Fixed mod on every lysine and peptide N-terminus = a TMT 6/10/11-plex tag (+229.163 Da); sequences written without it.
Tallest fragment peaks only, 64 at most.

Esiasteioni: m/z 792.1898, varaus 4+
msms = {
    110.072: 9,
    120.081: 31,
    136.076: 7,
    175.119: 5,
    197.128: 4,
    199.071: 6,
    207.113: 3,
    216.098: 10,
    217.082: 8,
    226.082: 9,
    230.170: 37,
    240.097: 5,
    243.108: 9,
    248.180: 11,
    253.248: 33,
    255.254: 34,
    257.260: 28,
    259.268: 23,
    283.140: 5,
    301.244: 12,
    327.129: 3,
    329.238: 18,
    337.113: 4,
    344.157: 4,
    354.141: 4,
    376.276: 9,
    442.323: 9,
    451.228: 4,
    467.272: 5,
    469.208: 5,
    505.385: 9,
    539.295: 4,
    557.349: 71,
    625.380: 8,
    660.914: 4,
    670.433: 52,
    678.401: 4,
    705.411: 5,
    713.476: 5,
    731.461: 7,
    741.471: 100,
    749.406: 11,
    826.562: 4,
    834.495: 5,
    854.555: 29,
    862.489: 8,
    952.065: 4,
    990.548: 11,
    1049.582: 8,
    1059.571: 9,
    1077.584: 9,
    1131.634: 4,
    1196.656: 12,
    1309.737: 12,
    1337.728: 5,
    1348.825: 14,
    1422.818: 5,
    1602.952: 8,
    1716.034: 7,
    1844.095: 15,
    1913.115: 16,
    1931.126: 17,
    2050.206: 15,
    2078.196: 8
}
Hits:
#1 VLDLAIPVNRPGQIQSFLLSGNQNQQS [45%]
#2 VLDLAIPVNRPGQLQSFLLSGNQNQQS [45%]
These differ only by I and L, which have the same mass.
Assigned peaks, assuming the first: 741.47 = b5, 557.35 = b3, 670.43 = b4, 230.17 = tag ion, 120.08 = immonium F, 854.56 = b6, 329.24 = b1, 1931.13 = b16, 1913.12 = b16-H2O, 2050.21 = a17, 1844.10 = b15, 301.24 = a1, 216.10 = y2-H2O, 243.11 = NQ internal, 442.32 = b2, 2078.20 = b17, 1602.95 = b13, 217.08 = y2-NH3, 1716.03 = b14, 283.14 = PGQ internal, 467.27 = PVNR internal, 713.48 = a5, 344.16 = y3-H2O, 660.91 = b10 2+, 197.13 = PV internal, 826.56 = a6

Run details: Source organism: Lathyrus oleraceus subsp. oleraceus. The peptides result from digestion with trypsin. MS/MS acquired on Q Exactive.